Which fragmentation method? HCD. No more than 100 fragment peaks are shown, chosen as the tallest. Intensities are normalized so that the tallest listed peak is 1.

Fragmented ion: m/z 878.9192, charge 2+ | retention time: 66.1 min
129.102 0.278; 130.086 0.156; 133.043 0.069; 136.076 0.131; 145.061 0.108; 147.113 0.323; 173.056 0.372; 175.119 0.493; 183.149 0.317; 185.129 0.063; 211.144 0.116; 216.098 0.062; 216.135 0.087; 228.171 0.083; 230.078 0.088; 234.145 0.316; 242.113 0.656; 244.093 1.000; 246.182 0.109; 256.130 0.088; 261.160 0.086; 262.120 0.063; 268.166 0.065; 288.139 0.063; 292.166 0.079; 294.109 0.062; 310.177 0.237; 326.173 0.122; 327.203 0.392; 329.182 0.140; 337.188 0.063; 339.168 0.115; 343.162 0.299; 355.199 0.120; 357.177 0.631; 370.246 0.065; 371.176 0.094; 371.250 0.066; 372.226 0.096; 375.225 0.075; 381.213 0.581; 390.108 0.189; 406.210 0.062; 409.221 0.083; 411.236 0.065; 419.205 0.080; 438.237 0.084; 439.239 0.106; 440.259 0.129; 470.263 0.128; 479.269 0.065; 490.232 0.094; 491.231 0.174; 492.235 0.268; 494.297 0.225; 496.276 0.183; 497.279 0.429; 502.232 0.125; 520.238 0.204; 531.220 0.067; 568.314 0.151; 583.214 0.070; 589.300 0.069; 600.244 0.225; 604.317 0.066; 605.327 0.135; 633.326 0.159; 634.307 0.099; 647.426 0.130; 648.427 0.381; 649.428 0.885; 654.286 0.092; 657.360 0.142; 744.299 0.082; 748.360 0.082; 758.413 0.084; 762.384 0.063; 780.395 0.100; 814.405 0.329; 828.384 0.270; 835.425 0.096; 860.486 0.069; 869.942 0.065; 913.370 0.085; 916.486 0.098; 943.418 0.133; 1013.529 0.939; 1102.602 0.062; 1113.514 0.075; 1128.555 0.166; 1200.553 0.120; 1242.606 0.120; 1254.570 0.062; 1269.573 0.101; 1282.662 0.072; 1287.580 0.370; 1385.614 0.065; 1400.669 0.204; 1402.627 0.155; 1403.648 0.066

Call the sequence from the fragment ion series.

Since the precursor at m/z 878.9192 has charge 2+, its neutral mass is 1755.824 Da.

In the y series, reading runs from the C-terminus and begins at water plus a proton (19.018):
y1 147.113: +128.095 = K
y2 234.145: +87.032 = S
y3 381.213: +147.068 = F
y4 494.297: +113.084 = L/I
y5 657.360: +163.063 = Y
y6 758.413: +101.053 = T
y8 916.486: +158.073 = a gap consistent with A + S, or G + T
y9 1013.529: +97.043 = P
y10 1128.555: +115.026 = D
y11 1242.606: +114.051 = N
y12 1402.627: +160.021 = C(+57.02)
From the last y ion to the whole peptide (MH+): 354.20 = a gap, left open

b series read N-terminus first; origin at a proton (1.007):
b2 145.061: +144.054 = a gap consistent with G + S
b3 242.113: +97.052 = P
b4 355.199: +113.086 = L/I
b ion 744.299: +389.100 = a gap, left open

What the steps support is [144.054 Da]PLC[Carbamidomethyl]NDP[158.073 Da]TYLFSK; they leave the rest open. L is written for L/I.

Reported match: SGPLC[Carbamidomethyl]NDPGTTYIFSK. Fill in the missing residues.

- SG: calculated 144.053, observed 144.054
- GT: calculated 158.069, observed 158.073
The whole peptide comes to 1755.814 Da, against 1755.824 measured.

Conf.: firm, 99%
Annotation: 129.102 y1-H2O+ | 130.086 y1-NH3+ | 133.043 imm C(cam) | 136.076 imm Y | 145.061 b2+ | 147.113 y1+ | 216.135 y2-H2O+ | 234.145 y2+ | 242.113 b3+ | 256.130 int. PGT | 268.166 int. GPL | 327.203 a4+ | 337.188 b4-H2O+ | 355.199 b4+ | 357.177 int. PGTT | 371.176 int. PLC[Carbamidomethyl] | 381.213 y3+ | 390.108 int. C[Carbamidomethyl]ND | 494.297 y4+ | 520.238 int. PGTTY | 600.244 int. PLC[Carbamidomethyl]ND | 633.326 int. PGTTYI | 657.360 y5+ | 744.299 b7+ | 758.413 y6+ | 916.486 y8+ | 1013.529 y9+ | 1128.555 y10+ | 1242.606 y11+ | 1385.614 y12-NH3+ | 1402.627 y12+